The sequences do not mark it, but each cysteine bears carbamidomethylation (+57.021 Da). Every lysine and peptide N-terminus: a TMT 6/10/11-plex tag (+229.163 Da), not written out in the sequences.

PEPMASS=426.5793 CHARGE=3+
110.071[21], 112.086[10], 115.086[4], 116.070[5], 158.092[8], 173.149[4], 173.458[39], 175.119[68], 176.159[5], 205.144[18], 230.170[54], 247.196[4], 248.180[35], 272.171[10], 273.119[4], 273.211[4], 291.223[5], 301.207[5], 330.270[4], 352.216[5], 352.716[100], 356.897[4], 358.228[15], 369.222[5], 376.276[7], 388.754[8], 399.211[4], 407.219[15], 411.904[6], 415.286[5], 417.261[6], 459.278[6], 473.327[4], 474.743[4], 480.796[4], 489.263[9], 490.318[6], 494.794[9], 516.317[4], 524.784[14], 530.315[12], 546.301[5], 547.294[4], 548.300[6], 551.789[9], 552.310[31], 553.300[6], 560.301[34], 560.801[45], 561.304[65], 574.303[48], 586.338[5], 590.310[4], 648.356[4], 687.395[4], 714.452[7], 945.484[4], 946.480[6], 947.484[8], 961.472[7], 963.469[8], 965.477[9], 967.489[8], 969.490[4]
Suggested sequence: AGTDGKDR (prob. 95%)
Mods: only the fixed ones | Calculated monoisotopic mass: 1276.7141 Da | Precursor mass error: +1.5 ppm | Intensity explained: 44% | Protein: ATP-dependent RNA helicase DHX15 (DHX15, O43143) | Species: Homo sapiens | Precursor neutral mass: 1276.716 Da | Residues the ladder does not order: G5-K6
What each peak is: y4++ at 352.72, y1 at 175.12, cleaved tag at 230.17, b4 at 574.30, b7++ at 552.31, b2 at 358.23, internal-DGK at 530.32, imm. R-NH3 at 112.09, b6++ at 494.79, y7++ at 489.26, y1-NH3 at 158.09, b3 at 459.28, b1 at 301.21, a1 at 273.21, y4-NH3 at 687.40, y2-NH3 at 273.12

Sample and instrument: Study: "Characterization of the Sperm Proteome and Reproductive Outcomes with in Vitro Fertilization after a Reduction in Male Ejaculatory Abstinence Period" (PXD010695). Taxonomy: Homo sapiens. Sample conditions: material: sperm from semen; clinical group: normal. Peptides were generated by digestion with trypsin. The mass spectrometer used was Orbitrap Fusion, with HCD as the fragmentation method.